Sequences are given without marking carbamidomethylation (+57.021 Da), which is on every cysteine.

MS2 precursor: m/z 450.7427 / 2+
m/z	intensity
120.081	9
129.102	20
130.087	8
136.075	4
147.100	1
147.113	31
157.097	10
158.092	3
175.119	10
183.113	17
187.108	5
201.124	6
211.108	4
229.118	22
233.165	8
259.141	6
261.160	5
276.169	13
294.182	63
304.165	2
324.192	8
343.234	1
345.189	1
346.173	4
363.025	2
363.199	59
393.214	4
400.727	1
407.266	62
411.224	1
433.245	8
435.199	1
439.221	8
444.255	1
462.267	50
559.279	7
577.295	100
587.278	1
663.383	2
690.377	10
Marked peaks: y1 +R 175.12, y2 +T 276.17, y3 +S 363.20, y4 +V 462.27, y5 +D 577.30, y6 +I 690.38, b2 +[Gln->pyro-Glu]-QV 211.11, b3 +I 324.19, b4 +D 439.22, y1-NH3 158.09, y2-NH3 259.14, y3-H2O 345.19, y3-NH3 346.17, y4-H2O 444.26, y5-H2O 559.28, a2 183.11, a4 411.22, int VS 187.11, int ID-CO 201.12, int ID 229.12
Proposed peptide: [Gln->pyro-Glu]-QVIDVSTR
Confidence: 99%
Mods: cyclisation to pyroglutamate on the N-terminus
Formula: C38H65N11O14
Share of listed intensity explained: 58%
Bond coverage: 6 of 7
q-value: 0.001
Measured neutral mass: 899.471 Da

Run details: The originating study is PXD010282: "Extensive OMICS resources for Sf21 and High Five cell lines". The study's record names Spodoptera frugiperda and Trichoplusia ni. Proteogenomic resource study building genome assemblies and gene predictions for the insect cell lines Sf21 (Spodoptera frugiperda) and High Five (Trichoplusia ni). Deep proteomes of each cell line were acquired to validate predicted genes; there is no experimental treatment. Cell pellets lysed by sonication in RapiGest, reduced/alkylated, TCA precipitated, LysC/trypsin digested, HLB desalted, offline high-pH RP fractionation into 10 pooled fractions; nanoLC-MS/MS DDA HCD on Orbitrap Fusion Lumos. Conditions of this sample: strain: High Five; material: cells; extract: tryptic peptides, high pH reversed-phase prefractionated; method: MaxQuant Andromeda peak list, HCD FTMS. The sample was digested using trypsin. Peaks come from MaxQuant's processed lists, in which most multiply charged fragments are given as 1+.